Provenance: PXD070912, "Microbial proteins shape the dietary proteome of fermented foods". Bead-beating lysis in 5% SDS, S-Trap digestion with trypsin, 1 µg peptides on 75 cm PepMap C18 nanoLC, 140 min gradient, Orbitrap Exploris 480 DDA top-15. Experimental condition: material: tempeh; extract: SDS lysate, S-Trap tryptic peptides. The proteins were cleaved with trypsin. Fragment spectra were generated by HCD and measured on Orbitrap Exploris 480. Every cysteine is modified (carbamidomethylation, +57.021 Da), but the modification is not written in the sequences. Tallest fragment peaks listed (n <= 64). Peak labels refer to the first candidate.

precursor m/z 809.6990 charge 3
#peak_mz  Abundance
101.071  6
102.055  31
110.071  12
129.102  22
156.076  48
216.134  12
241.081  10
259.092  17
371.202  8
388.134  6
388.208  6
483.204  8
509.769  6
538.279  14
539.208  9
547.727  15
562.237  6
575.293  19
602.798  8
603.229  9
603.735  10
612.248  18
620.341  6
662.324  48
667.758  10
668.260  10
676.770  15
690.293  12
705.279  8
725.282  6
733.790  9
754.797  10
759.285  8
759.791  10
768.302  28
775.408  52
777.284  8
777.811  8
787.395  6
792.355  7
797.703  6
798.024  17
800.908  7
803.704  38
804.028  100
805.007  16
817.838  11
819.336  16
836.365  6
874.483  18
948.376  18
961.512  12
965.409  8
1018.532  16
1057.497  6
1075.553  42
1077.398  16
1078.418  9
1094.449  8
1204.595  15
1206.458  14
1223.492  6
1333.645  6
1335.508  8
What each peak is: y1 +H 156.076 | y3 +SK 371.202 | y5 +GF 575.293 | y6 +S 662.324 | y7 +L 775.408 | y7(2+) 388.208 | y8 +V 874.483 | y9 +S 961.512 | y10 +G 1018.532 | y10(2+) 509.769 | y11 +G 1075.553 | y11(2+) 538.279 | y12 +E 1204.595 | y12(2+) 602.798 | y13 +E 1333.645 | b7 836.365 | b8 +E 965.409 | b8(2+) 483.204 | b9 +E 1094.449 | b9(2+) 547.727 | b10 +E 1223.492 | b10(2+) 612.248 | b11(2+) +E 676.770 | b12(2+) +G 705.279 | b13(2+) +G 733.790 | b5-NH3 562.237 | b6-NH3 690.293 | b7-NH3 819.336 | b8-NH3 948.376 | b9-NH3(2+) 539.208 | b10-NH3 1206.458 | b10-NH3(2+) 603.735 | b11-NH3 1335.508 | b11-H2O(2+) 667.758 | b11-NH3(2+) 668.260 | b13-NH3(2+) 725.282 | b14-H2O(2+) 768.302 | b15-H2O(2+) 817.838 | a1 101.071 | p-NH3(3+) 804.028 | int(SK) 216.134 | int(EE-H2O) 241.081 | int(EE) 259.092 | int(EEE) 388.134 | immonium E 102.055 | immonium H 110.071
Top candidate: QGQHQQEEEEEGGSVLSGFSKH
How sure: secure, 99%
Molecular formula: C100H151N31O40
Calculated mass: 2426.0735 Da
Error: +0.7 ppm
Explained intensity: 79%
Bonds covered: 13 of 21
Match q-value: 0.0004
Peptide ends: one end was not made by the enzyme